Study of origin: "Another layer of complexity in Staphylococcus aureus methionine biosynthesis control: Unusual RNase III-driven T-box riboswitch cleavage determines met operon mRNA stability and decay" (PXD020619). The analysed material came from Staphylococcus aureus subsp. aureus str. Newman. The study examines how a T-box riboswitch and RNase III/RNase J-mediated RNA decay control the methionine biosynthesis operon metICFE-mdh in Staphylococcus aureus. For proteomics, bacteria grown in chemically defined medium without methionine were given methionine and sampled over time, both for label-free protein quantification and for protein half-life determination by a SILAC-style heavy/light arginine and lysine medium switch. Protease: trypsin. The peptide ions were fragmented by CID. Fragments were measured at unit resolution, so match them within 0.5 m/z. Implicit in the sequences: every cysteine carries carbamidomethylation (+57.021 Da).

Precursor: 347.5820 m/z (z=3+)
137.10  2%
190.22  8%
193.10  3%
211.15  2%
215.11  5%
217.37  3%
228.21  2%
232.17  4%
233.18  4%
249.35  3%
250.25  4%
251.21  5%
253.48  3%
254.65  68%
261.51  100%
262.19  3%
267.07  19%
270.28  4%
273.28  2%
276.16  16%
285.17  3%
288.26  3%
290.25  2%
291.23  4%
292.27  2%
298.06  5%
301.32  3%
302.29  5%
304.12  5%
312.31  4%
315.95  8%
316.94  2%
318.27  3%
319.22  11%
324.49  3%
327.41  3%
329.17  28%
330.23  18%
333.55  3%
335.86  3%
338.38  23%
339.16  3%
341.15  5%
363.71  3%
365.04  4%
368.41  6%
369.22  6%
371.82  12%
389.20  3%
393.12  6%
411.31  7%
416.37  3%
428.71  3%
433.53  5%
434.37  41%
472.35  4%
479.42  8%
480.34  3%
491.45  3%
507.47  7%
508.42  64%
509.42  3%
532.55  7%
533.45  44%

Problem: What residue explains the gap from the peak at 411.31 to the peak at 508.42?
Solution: The gap comes to 97.11. The residue that fits is proline (P), residue mass 97.05.

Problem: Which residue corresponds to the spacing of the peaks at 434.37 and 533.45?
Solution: The observed gap, 99.08, agrees with the residue mass of valine (V), 99.07.

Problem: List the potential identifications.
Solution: {"K(+8)LAIVPILR(+10)": "near certain"}

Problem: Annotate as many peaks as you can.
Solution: {"250.25": "b2", "254.65": "y4 2+", "267.07": "b5 2+", "411.31": "y3", "434.37": "b4", "508.42": "y4", "509.42": "y4 isotope", "533.45": "b5"}

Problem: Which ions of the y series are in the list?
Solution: y3 and y4.